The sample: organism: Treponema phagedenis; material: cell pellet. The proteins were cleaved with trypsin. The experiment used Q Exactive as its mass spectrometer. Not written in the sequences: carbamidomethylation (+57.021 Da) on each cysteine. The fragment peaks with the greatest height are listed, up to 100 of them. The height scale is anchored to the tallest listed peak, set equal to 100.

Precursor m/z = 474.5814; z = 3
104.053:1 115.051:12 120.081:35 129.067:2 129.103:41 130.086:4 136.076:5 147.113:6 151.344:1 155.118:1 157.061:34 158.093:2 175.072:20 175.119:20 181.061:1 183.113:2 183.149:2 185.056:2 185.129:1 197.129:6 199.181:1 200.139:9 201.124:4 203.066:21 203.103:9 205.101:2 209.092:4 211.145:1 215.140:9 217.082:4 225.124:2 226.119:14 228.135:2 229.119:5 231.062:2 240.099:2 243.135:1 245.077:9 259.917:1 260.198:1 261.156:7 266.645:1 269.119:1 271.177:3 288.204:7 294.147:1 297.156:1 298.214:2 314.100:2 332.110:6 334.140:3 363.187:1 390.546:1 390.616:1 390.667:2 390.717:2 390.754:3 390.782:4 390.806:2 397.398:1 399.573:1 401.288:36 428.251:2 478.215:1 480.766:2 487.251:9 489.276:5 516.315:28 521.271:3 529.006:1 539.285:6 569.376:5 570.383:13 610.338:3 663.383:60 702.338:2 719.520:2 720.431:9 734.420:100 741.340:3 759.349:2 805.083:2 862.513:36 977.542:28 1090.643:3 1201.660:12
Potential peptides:
  SDELDKAFDLLR	99%
Formula: C62H100N16O22
Calculated mass: 1420.7198 Da
Error: +1.8 ppm
Explained intensity: 66%
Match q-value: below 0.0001
Order not shown by the fragments: S1-D2
Fragment assignments: {"175.12": "y1", "288.20": "y2", "401.29": "y3", "516.32": "y4", "663.38": "y5", "734.42": "y6", "862.51": "y7", "977.54": "y8", "489.28": "y8^2", "610.34": "y10^2", "203.07": "b2", "332.11": "b3", "759.35": "b7", "158.09": "y1-NH3", "271.18": "y2-NH3", "480.77": "y8-NH3^2", "1201.66": "y10-H2O", "185.06": "b2-H2O", "314.10": "b3-H2O", "741.34": "b7-H2O", "175.07": "a2", "200.14": "internal KA", "201.12": "internal LD-CO", "215.14": "internal EL-CO", "217.08": "internal DE-CO", "225.12": "internal EL-H2O", "229.12": "internal LD", "243.14": "internal EL", "245.08": "internal DE", "334.14": "internal AFD", "428.25": "internal LDKA", "120.08": "imm F"}